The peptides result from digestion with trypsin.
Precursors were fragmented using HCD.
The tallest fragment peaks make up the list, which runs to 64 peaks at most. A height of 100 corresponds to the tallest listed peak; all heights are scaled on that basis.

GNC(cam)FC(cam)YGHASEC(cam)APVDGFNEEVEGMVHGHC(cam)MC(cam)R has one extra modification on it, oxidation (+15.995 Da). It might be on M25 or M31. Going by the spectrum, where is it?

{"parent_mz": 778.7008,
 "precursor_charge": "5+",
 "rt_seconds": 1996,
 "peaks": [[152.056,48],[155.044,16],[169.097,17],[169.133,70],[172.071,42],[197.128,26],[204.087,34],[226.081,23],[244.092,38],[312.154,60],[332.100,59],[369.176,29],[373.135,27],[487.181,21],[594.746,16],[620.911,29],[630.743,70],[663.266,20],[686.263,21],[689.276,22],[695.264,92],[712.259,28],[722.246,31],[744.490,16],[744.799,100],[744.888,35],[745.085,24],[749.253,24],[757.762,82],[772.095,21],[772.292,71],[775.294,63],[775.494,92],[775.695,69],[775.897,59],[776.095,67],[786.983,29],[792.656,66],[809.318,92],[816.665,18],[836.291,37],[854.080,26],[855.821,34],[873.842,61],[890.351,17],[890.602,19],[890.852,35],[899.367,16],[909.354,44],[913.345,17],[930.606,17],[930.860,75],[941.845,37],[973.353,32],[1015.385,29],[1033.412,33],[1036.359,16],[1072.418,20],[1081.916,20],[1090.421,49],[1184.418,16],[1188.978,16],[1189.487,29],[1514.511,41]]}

There is a fit between y(7)++ at 487.181, y(6) at 836.291 and y(7) at 973.353 and M31, and none between y(7)++ at 487.181, y(6) at 836.291 and y(7) at 973.353 and M25. M31 carries the modification: GNC(cam)FC(cam)YGHASEC(cam)APVDGFNEEVEGMVHGHC(cam)M(ox)C(cam)R.

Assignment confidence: 0.99
Ion assignments:
155.044 b(2)-NH3
169.097 internal AP
169.133 internal PV-CO
172.071 b(2)
197.128 internal PV
226.081 internal NE-H2O
244.092 internal NE
312.154 internal PVD
332.100 b(3)
369.176 internal PVDG
373.135 internal NEE
487.181 y(7)++
620.911 y(15)+++
630.743 y(10)++
663.266 y(11)-CH4SO++
686.263 y(11)-H2O++
695.264 y(11)++
722.246 b(12)++
744.490 y(31)^5
744.799 y(12)++
749.253 b(13)-NH3++
757.762 b(13)++
772.292 y(6)-CH4SO
775.294 p-NH3^5
775.494 p-NH3^5 iso1
775.695 p-NH3^5 iso2
775.897 p-NH3^5 iso3
792.656 y(20)+++
809.318 y(13)++
836.291 y(6)
855.821 b(15)++
873.842 y(14)++
909.354 y(7)-CH4SO
930.860 y(15)++
941.845 b(17)++
973.353 y(7)
1015.385 b(18)++
1072.418 y(8)
1081.916 y(18)-NH3++
1090.421 y(18)++
1514.511 b(13)